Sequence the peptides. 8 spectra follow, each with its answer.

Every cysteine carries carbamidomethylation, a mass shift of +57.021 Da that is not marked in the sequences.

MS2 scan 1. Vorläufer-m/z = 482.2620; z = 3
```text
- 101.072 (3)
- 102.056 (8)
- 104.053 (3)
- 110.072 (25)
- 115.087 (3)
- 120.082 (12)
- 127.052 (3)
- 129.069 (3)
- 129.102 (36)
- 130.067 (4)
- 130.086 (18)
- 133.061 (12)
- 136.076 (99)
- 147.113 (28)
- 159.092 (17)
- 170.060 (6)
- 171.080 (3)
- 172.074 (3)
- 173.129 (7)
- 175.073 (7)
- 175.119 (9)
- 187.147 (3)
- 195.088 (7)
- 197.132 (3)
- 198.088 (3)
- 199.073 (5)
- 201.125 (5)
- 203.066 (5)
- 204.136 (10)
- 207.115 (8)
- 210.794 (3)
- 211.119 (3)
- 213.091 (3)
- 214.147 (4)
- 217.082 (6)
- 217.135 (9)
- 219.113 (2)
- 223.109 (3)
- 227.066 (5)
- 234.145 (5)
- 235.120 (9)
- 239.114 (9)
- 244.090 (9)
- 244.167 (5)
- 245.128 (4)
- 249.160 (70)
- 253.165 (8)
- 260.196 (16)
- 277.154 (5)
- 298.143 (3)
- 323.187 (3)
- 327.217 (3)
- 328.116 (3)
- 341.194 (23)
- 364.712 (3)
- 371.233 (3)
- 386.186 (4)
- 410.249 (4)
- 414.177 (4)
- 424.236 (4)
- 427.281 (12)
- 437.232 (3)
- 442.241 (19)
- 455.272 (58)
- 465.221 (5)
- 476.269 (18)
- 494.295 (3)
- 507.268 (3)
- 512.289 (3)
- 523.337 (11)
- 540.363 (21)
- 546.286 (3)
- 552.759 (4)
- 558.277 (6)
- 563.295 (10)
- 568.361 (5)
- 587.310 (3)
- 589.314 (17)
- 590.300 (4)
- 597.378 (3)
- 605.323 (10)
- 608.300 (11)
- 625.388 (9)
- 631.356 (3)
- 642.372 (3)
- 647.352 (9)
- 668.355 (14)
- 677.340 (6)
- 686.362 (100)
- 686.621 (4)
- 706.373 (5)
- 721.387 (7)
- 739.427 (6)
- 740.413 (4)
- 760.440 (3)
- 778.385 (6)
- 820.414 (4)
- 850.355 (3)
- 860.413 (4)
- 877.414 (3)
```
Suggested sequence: IRGQIGNTESELK
Assignment confidence: secure, 99%
Close rivals: -
Calculated mass: 1443.7682 Da; Intensity explained: 28%; Organism: Rattus norvegicus
Peaks accounted for: 147.113 = y1 | 260.196 = y2 | 476.269 = y4 | 605.323 = y5 | 706.373 = y6 | 820.414 = y7 | 877.414 = y8 | 327.217 = b3 | 455.272 = b4 | 568.361 = b5 | 625.388 = b6 | 739.427 = b7 | 129.102 = y1-H2O | 130.086 = y1-NH3 | 371.233 = y3-H2O | 587.310 = y5-H2O | 860.413 = y8-NH3 | 253.165 = b2-NH3 | 427.281 = a4 | 540.363 = a5 | 101.072 = imm. Q | 102.056 = imm. E

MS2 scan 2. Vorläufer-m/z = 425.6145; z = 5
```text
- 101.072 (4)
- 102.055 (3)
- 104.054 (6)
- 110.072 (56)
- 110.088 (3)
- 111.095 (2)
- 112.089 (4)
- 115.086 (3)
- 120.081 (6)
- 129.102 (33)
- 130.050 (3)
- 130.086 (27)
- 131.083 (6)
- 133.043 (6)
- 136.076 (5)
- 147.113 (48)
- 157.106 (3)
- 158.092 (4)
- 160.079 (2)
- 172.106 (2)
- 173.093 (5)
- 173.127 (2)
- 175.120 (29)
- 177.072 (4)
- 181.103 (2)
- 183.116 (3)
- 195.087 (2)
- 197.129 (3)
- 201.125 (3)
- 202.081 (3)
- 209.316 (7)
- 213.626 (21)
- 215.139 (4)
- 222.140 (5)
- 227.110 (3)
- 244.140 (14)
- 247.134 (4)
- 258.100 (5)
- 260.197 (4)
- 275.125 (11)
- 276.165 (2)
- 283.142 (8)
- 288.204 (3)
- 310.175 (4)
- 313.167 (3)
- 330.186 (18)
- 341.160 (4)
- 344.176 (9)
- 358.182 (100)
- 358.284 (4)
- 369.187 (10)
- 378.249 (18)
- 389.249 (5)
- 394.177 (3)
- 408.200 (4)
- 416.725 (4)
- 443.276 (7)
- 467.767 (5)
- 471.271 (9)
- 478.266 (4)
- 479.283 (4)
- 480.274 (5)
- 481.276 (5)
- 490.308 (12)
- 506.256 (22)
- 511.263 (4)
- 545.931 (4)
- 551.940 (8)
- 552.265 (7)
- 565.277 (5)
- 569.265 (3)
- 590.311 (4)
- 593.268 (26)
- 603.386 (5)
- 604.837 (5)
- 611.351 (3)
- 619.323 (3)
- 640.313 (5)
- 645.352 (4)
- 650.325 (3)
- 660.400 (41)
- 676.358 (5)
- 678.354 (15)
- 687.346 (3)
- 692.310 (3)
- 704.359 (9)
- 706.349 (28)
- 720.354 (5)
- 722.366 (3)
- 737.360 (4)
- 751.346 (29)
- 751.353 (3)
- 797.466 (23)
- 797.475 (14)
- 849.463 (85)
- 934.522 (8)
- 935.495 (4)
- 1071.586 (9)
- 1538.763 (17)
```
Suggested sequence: RSNIDSNEHHHHGITTIR
Assignment confidence: secure, 99%
Close rivals: -
Calculated mass: 2123.0369 Da; Intensity explained: 38%; Organism: Rattus norvegicus
Peaks accounted for: 175.120 = y1 | 288.204 = y2 | 389.249 = y3 | 490.308 = y4 | 603.386 = y5 | 660.400 = y6 | 797.466 = y7 | 934.522 = y8 | 467.767 = y8++ | 1071.586 = y9 | 1538.763 = y13 | 551.940 = y14+++ | 244.140 = b2 | 358.182 = b3 | 471.271 = b4 | 158.092 = y1-NH3 | 227.110 = b2-NH3 | 341.160 = b3-NH3 | 569.265 = b5-NH3 | 330.186 = a3 | 443.276 = a4 | 102.055 = imm. E | 110.072 = imm. H | 112.089 = imm. R-NH3

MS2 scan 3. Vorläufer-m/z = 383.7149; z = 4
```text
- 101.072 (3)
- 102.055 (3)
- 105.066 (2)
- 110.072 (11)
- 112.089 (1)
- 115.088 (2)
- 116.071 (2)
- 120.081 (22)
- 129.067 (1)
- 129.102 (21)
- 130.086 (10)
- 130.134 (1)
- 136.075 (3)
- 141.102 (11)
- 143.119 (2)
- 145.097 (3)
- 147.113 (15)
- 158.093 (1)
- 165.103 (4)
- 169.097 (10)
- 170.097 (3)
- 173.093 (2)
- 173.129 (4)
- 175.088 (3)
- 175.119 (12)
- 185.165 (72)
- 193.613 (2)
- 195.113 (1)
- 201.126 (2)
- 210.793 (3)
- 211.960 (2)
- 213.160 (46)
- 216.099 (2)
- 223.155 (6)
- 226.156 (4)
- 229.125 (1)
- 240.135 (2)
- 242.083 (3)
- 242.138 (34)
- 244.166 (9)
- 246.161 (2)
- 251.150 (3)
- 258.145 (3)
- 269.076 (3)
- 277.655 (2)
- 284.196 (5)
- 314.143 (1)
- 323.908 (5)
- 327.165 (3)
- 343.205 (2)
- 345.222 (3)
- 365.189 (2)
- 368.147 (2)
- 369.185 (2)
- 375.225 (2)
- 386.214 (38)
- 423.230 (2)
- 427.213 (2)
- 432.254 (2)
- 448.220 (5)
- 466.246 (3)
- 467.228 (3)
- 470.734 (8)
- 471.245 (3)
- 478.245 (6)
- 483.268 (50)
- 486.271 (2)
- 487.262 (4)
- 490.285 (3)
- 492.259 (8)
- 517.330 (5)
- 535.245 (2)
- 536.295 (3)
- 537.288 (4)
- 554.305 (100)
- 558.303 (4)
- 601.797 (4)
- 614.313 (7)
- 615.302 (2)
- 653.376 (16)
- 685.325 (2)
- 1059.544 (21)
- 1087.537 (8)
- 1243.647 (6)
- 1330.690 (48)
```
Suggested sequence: SARAAPVSPPSPPAAR
Assignment confidence: probable, 85%
Close rivals: anything else, outside chance, 15%
Calculated mass: 1530.8267 Da; Intensity explained: 25%; Organism: Rattus norvegicus
Peaks accounted for: 175.119 = y1 | 246.161 = y2 | 158.093 = b3++ | 386.214 = b4 | 193.613 = b4++ | 229.125 = b5++ | 554.305 = b6 | 277.655 = b6++ | 653.376 = b7 | 369.185 = b4-NH3 | 536.295 = b6-H2O | 537.288 = b6-NH3 | 240.135 = internal AAP | 112.089 = imm. R-NH3

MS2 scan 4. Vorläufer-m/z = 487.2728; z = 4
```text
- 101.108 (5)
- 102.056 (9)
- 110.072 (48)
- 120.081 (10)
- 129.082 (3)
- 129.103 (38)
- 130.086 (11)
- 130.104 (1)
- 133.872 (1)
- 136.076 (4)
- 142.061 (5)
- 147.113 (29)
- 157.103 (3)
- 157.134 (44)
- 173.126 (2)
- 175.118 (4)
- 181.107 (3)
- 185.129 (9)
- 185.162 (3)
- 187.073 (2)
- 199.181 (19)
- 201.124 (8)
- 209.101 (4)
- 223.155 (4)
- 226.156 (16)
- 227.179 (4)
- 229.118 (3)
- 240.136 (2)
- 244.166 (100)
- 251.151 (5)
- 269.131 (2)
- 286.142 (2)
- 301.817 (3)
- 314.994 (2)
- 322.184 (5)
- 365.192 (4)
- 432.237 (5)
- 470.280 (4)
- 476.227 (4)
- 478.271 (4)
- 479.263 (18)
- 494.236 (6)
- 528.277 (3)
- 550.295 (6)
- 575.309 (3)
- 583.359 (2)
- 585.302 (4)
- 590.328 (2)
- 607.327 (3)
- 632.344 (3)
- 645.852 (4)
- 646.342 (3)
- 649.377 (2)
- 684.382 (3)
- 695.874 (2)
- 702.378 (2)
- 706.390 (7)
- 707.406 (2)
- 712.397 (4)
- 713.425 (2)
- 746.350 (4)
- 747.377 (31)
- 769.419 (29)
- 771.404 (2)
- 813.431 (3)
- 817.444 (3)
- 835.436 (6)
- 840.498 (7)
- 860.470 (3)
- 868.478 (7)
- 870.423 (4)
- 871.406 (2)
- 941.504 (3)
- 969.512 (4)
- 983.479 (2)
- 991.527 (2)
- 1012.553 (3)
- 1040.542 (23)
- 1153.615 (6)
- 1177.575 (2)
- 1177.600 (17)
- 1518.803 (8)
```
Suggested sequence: ALERLEGVEGVAHIIDPK
Assignment confidence: secure, 99%
Close rivals: -
Calculated mass: 1945.0633 Da; Intensity explained: 61%
Peaks accounted for: 147.113 = y1 | 244.166 = y2 | 185.129 = b2 | 470.280 = b4 | 583.359 = b5 | 712.397 = b6 | 769.419 = b7 | 868.478 = b8 | 1153.615 = b11 | 129.103 = y1-H2O | 130.086 = y1-NH3 | 226.156 = y2-H2O | 157.134 = a2 | 840.498 = a8 | 187.073 = internal EG | 201.124 = internal VE-CO | 223.155 = internal HI-CO | 229.118 = internal VE | 251.151 = internal HI | 286.142 = internal EGV | 365.192 = internal GVAH | 479.263 = internal HIID | 528.277 = internal ERLE | 101.108 = imm. K | 102.056 = imm. E | 110.072 = imm. H | 130.104 = y1-H2O iso1

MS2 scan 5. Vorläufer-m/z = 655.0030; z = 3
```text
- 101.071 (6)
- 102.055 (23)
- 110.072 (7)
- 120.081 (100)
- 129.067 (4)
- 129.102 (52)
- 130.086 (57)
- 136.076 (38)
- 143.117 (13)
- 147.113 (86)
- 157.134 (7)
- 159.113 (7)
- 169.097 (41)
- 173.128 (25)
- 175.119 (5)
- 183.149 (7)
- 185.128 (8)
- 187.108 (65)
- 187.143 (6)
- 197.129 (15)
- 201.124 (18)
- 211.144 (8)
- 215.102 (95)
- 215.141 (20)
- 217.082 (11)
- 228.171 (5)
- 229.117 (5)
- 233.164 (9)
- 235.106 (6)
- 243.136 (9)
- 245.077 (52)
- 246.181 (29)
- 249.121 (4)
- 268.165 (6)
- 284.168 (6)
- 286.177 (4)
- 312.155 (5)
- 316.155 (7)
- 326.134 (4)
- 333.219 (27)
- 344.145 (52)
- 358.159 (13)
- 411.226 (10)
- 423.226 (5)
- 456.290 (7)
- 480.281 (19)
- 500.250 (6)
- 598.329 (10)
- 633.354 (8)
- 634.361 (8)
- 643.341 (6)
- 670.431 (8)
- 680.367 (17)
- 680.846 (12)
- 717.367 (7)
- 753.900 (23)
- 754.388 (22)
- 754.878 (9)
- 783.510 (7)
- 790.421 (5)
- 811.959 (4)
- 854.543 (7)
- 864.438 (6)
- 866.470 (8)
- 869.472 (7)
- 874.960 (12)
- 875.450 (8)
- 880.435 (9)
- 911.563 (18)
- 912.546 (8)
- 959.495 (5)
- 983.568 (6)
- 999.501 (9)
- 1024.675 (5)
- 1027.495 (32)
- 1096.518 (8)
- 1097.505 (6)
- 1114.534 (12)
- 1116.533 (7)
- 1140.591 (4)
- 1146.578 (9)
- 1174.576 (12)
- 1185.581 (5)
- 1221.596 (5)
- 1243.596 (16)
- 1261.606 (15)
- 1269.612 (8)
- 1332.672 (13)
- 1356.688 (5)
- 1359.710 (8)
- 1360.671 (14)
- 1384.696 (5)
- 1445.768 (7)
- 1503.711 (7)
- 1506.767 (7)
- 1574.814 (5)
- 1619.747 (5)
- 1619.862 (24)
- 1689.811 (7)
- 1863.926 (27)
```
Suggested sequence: VDEIFGQLRDFYFSVK
Assignment confidence: secure, 99%
Close rivals: -
Calculated mass: 1961.9887 Da; Intensity explained: 59%; Organism: Rattus norvegicus
Peaks accounted for: 147.113 = y1 | 246.181 = y2 | 333.219 = y3 | 480.281 = y4 | 643.341 = y5 | 790.421 = y6 | 1359.710 = y11 | 680.367 = y11++ | 1506.767 = y12 | 753.900 = y12++ | 1619.862 = y13 | 874.960 = y14++ | 1863.926 = y15 | 215.102 = b2 | 344.145 = b3 | 129.102 = y1-H2O | 130.086 = y1-NH3 | 228.171 = y2-H2O | 326.134 = b3-H2O | 187.108 = a2 | 316.155 = a3 | 215.141 = internal EI-CO | 217.082 = internal DE-CO | 235.106 = internal FS | 243.136 = internal EI | 245.077 = internal DE | 358.159 = internal DEI | 101.071 = imm. Q | 102.055 = imm. E | 120.081 = imm. F | 136.076 = imm. Y

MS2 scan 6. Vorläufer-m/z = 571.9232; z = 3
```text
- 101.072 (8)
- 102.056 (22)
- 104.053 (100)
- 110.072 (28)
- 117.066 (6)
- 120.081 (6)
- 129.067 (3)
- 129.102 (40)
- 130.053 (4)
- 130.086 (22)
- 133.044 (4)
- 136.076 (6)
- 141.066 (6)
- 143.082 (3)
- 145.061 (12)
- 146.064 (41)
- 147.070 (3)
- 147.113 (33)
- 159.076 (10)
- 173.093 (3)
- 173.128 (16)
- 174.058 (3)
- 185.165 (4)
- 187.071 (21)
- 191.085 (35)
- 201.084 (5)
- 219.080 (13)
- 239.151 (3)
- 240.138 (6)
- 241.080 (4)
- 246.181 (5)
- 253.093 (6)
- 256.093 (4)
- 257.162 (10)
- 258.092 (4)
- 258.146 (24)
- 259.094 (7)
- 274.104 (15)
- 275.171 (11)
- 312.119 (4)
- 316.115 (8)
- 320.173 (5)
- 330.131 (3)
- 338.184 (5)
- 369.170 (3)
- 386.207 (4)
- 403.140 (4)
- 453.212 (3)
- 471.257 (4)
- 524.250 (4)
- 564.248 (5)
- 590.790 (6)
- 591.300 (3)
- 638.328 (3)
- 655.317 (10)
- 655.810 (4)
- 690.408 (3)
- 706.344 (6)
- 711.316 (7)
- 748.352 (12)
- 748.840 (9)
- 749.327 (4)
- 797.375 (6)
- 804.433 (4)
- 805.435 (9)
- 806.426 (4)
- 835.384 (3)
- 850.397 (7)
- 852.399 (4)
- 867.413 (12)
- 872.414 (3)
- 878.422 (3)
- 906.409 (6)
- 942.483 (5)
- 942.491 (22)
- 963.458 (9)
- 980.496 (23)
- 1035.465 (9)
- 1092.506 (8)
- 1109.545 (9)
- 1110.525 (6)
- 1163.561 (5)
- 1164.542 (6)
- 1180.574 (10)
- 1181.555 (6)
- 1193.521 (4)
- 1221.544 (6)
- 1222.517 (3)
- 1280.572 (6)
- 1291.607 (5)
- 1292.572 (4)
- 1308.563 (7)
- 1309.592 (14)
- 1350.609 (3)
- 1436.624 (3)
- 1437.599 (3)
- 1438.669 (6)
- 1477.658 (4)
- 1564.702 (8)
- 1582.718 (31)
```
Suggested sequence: MSGEEAEIRFCEQK
Assignment confidence: secure, 99%
Close rivals: -
Calculated mass: 1712.7498 Da; Intensity explained: 64%; Organism: Rattus norvegicus
Peaks accounted for: 147.113 = y1 | 275.171 = y2 | 564.248 = y4 | 711.316 = y5 | 867.413 = y6 | 980.496 = y7 | 1109.545 = y8 | 1180.574 = y9 | 590.790 = y9++ | 655.317 = y10++ | 1438.669 = y11 | 748.352 = y12++ | 1582.718 = y13 | 219.080 = b2 | 129.102 = y1-H2O | 130.086 = y1-NH3 | 257.162 = y2-H2O | 258.146 = y2-NH3 | 386.207 = y3-H2O | 850.397 = y6-NH3 | 963.458 = y7-NH3 | 1092.506 = y8-NH3 | 1163.561 = y9-NH3 | 1291.607 = y10-H2O | 1292.572 = y10-NH3 | 1477.658 = y12-H2O | 1564.702 = y13-H2O | 258.092 = b3-H2O | 191.085 = a2 | 117.066 = internal SG-CO | 145.061 = internal SG | 159.076 = internal GE-CO | 187.071 = internal GE | 241.080 = internal EE-H2O | 256.093 = internal SGE-H2O | 259.094 = internal EE | 274.104 = internal SGE | 312.119 = internal EEA-H2O | 316.115 = internal GEE | 330.131 = internal EEA | 101.072 = imm. Q | 102.056 = imm. E | 104.053 = imm. M | 120.081 = imm. F | 133.044 = imm. C(cam)

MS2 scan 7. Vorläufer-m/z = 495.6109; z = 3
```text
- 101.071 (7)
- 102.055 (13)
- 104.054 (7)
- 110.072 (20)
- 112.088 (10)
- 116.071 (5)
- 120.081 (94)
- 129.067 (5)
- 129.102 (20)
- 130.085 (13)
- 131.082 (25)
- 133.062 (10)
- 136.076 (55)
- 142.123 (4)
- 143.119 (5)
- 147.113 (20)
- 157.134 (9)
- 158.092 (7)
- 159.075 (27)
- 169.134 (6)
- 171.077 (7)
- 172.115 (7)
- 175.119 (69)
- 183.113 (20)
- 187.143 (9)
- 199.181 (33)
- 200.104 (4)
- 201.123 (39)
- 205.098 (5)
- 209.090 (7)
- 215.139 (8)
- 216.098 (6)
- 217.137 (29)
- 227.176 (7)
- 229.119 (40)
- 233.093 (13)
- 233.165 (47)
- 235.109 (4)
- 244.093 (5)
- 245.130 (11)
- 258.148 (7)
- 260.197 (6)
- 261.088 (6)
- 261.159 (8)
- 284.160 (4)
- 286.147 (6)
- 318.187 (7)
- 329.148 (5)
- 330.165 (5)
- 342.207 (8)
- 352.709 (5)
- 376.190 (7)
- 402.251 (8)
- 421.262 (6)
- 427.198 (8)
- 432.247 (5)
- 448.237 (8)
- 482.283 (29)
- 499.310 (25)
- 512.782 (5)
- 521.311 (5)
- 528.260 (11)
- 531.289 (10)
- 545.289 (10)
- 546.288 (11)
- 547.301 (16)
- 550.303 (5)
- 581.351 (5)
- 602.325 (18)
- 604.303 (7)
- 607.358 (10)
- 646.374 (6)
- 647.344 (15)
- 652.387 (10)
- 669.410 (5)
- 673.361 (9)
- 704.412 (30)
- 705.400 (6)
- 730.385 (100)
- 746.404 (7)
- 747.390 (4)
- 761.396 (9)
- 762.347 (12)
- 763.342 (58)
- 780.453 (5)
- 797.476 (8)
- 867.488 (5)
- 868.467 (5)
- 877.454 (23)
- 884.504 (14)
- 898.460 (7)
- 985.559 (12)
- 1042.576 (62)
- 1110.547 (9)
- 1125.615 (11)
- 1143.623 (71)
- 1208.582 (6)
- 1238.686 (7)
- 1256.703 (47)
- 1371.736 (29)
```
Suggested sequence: LDLTGTSGAAVPARR
Assignment confidence: secure, 99%
Close rivals: -
Calculated mass: 1483.8107 Da; Intensity explained: 35%; Organism: Rattus norvegicus
Peaks accounted for: 175.119 = y1 | 499.310 = y4 | 669.410 = y6 | 797.476 = y8 | 884.504 = y9 | 985.559 = y10 | 1042.576 = y11 | 1143.623 = y12 | 1256.703 = y13 | 1371.736 = y14 | 229.119 = b2 | 342.207 = b3 | 158.092 = y1-NH3 | 482.283 = y4-NH3 | 581.351 = y5-NH3 | 652.387 = y6-NH3 | 780.453 = y8-NH3 | 867.488 = y9-NH3 | 512.782 = y11-H2O++ | 1125.615 = y12-H2O | 1238.686 = y13-H2O | 647.344 = b14-NH3++ | 201.123 = a2 | 200.104 = internal GAA | 216.098 = internal SGA | 330.165 = internal DLT | 112.088 = imm. R-NH3

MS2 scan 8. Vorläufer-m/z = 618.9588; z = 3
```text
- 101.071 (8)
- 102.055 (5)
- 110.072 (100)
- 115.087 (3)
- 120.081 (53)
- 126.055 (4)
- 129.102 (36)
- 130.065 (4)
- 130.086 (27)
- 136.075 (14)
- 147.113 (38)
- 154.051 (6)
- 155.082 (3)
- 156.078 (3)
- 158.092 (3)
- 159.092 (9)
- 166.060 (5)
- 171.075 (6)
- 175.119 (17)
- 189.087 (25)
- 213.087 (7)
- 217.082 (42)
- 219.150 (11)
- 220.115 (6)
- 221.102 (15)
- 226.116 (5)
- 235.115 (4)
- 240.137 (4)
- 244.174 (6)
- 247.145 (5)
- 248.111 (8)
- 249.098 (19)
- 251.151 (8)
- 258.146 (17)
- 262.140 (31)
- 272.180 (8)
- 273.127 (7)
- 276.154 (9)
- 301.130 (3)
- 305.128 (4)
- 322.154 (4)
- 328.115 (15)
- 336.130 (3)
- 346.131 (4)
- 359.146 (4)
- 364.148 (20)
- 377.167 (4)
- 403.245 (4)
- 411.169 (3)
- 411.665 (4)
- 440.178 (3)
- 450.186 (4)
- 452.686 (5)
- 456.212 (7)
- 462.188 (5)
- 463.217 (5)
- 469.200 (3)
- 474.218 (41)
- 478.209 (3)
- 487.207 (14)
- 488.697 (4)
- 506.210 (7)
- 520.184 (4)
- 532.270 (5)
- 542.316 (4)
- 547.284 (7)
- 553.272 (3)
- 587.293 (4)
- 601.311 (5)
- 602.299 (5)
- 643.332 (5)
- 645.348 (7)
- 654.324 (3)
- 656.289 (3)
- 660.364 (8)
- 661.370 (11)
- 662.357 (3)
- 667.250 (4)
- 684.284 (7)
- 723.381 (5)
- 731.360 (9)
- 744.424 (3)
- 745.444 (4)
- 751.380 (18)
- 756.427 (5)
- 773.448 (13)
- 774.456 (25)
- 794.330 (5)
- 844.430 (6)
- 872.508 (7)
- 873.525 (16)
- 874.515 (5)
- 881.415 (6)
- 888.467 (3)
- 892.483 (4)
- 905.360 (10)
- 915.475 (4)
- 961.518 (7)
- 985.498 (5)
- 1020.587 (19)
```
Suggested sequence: QHSDSFHTALGSLPDDK
Assignment confidence: secure, 99%
Close rivals: -
Calculated mass: 1853.8544 Da; Intensity explained: 48%; Organism: Rattus norvegicus
Peaks accounted for: 147.113 = y1 | 262.140 = y2 | 377.167 = y3 | 189.087 = y3++ | 474.218 = y4 | 587.293 = y5 | 731.360 = y7 | 844.430 = y8 | 915.475 = y9 | 506.210 = b9++ | 129.102 = y1-H2O | 130.086 = y1-NH3 | 456.212 = y4-H2O | 248.111 = b2-H2O | 249.098 = b2-NH3 | 336.130 = b3-NH3 | 684.284 = b6-H2O | 411.169 = b7-H2O++ | 411.665 = b7-NH3++ | 462.188 = b8-NH3++ | 101.071 = a1 | 213.087 = internal PD | 258.146 = internal LGS | 328.115 = internal PDD | 110.072 = imm. H | 120.081 = imm. F

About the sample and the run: The specimen is from Rattus norvegicus. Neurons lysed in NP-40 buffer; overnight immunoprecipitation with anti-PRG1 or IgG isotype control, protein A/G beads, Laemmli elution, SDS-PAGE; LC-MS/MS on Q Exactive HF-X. The proteins underwent trypsin digestion. Instrument for these spectra: Q Exactive HF-X. The software merged each recognised isotope cluster into one peak at charge 1.